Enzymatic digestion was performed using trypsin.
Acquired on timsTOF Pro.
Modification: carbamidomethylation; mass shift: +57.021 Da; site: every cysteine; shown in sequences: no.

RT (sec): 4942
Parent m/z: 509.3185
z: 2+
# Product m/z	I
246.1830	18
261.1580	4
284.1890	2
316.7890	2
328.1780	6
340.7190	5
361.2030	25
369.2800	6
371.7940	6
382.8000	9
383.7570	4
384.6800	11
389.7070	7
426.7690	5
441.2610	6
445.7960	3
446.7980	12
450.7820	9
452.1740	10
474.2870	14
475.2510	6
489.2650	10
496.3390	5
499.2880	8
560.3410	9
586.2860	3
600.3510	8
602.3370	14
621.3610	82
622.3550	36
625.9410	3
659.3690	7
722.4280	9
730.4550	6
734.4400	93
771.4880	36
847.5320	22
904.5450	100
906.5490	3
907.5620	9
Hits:
* LGLIFLDVK [very strong, 99%]
Calculated monoisotopic mass: 1016.6270 Da
Cleavages seen: 7 of 8
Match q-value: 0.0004
Measured neutral mass: 1016.622 Da
Stretches of unproven order: V8-K9
Peak assignments: y2 +VK = 246.1830, y3 +D = 361.2030, y4 +L = 474.2870, y5 +F = 621.3610, y6 +I = 734.4400, y7 +L = 847.5320, y8 +G = 904.5450, internal IF = 261.1580, internal FLDV = 475.2510, internal IFLD = 489.2650